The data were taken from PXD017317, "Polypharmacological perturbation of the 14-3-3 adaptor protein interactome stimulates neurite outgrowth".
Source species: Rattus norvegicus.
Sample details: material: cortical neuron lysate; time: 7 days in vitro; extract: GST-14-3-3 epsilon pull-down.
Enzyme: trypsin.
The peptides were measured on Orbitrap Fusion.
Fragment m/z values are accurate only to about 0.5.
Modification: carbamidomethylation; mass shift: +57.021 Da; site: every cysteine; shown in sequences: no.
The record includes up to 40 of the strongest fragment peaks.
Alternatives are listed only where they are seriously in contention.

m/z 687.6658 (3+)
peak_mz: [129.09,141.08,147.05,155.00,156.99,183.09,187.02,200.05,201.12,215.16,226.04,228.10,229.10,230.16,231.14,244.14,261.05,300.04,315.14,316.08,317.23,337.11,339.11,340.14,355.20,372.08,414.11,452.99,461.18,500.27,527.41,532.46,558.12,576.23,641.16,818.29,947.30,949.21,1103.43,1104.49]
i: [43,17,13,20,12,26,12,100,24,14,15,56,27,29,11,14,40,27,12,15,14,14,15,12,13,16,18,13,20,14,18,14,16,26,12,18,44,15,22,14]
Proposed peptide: NIADLMTQAGVEELDAENK
Match confidence: 0.99
Mods: none | Molecular formula: C85H141N23O34S | Precursor mass error: +1.1 ppm | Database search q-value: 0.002 | From protein: Heat shock factor-binding protein 1 (Hsbp1, Q8K3X8) | Protein positions: 51-69 | Organism: Rattus norvegicus | Order not fixed by the main ion series: N1-I2, A3-D4, L5-A9, G10-V11, E13-L14, A16-E17
Peak labels:
mz,ion
129.09,y1-H2O
147.05,y1
200.05,a2
228.10,b2
244.14,y2-NH3
261.05,y2
372.08,y3-H2O
414.11,b4
461.18,y4
558.12,y5-H2O or b11++
576.23,y5
641.16,b6-NH3
818.29,y7
947.30,y8
1103.43,y10
1104.49,y10 isotope